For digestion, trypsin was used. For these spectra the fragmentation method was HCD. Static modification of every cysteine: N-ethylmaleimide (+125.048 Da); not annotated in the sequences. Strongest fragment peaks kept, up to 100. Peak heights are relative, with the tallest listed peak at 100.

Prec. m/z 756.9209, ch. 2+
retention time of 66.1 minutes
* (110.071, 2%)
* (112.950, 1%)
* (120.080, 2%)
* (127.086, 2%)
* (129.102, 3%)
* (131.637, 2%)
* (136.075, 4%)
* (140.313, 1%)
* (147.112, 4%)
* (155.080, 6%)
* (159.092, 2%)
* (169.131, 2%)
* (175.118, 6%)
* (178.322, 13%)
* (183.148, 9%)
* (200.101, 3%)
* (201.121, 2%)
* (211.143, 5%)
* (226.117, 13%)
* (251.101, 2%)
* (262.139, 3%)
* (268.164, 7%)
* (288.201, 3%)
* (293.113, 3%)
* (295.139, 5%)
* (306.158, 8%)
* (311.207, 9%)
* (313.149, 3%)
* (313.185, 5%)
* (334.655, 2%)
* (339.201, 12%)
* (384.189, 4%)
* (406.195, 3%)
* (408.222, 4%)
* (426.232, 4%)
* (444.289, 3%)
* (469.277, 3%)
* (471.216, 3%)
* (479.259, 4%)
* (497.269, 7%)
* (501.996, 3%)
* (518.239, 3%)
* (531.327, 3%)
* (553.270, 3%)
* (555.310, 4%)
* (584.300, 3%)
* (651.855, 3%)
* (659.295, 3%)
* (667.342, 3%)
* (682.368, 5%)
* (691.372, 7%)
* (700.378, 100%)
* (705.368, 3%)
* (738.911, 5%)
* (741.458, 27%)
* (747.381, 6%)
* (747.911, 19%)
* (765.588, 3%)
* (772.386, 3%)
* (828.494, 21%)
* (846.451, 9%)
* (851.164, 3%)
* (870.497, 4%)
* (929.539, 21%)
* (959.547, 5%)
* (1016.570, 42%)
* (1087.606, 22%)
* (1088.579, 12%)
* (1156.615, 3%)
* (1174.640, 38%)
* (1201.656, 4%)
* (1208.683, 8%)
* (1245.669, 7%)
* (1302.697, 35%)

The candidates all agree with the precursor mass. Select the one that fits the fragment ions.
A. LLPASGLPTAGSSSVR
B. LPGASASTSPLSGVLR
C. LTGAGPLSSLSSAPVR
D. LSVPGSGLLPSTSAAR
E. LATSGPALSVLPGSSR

Option B.

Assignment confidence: 0.99
Peak annotations:
internal-PG-CO: 127.086
internal-PG: 155.080
y1: 175.118
a2: 183.148
internal-LS: 201.121
b2: 211.143
internal-PGA: 226.117
b3: 268.164
y2: 288.201
a4: 311.207
internal-PGAS: 313.149
b4: 339.201
internal-PGASA: 384.189
b5-H2O: 408.222
b5: 426.232
y4: 444.289
a6: 469.277
internal-PGASAS: 471.216
b6-H2O: 479.259
b6: 497.269
y5: 531.327
b7: 584.300
y14 2+: 651.855
b8-H2O: 667.342
y15-H2O 2+: 691.372
y15 2+: 700.378
y7: 741.458
p-H2O 2+: 747.911
b9: 772.386
y8: 828.494
y9: 929.539
y10: 1016.570
y11: 1087.606
y12-H2O: 1156.615
y12: 1174.640
y13: 1245.669
y14: 1302.697